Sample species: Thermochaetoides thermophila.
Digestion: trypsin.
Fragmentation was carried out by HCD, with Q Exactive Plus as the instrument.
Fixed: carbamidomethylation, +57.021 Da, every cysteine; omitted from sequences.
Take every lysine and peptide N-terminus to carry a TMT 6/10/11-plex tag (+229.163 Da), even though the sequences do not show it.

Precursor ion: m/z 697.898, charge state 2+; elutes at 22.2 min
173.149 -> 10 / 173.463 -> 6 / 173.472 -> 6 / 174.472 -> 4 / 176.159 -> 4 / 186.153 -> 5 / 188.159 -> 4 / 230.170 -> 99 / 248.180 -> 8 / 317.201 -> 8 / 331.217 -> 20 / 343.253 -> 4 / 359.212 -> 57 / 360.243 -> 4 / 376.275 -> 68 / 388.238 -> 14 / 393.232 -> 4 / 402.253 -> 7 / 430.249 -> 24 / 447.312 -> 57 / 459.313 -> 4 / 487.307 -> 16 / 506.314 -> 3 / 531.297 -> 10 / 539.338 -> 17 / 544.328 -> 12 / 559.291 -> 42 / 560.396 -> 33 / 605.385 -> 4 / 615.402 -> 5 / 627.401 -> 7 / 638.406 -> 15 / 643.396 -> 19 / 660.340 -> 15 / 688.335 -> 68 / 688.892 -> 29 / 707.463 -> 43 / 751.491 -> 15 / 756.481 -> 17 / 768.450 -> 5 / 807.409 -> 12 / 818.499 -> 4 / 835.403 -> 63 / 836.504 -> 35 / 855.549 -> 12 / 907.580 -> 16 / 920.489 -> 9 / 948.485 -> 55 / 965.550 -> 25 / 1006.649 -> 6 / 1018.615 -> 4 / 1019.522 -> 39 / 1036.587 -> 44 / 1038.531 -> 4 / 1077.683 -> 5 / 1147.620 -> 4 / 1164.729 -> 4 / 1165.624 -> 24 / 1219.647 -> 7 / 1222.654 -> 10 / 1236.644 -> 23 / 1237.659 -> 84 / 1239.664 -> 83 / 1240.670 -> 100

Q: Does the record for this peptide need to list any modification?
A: No reportable modification.

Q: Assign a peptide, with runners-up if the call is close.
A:
1. EAEEFLAK: almost certain

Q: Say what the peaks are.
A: y1 (376.275); y2 (447.312); y3 (560.396); y4 (707.463); y5 (836.504); y6 (965.550); y7 (1036.587); b1 (359.212); b2 (430.249); b3 (559.291); b4 (688.335); b5 (835.403); b6 (948.485); b7 (1019.522); y5-18 (818.499); a1 (331.217); a2 (402.253); a3 (531.297); a4 (660.340); a5 (807.409); a6 (920.489); p-18^2+ (688.892); tag ion (230.170)
Further peaks fit a co-eluting peptide: SAVGVIVYK (2+, m/z 697.44): b2 (388.238); b3 (487.307); y2 (539.338); b4 (544.328); y3 (638.406); b5 (643.396); y4 (751.491); b6 (756.481); b7 (855.549); y6 (907.580); y7 (1006.649); b8 (1018.615); y8 (1077.683)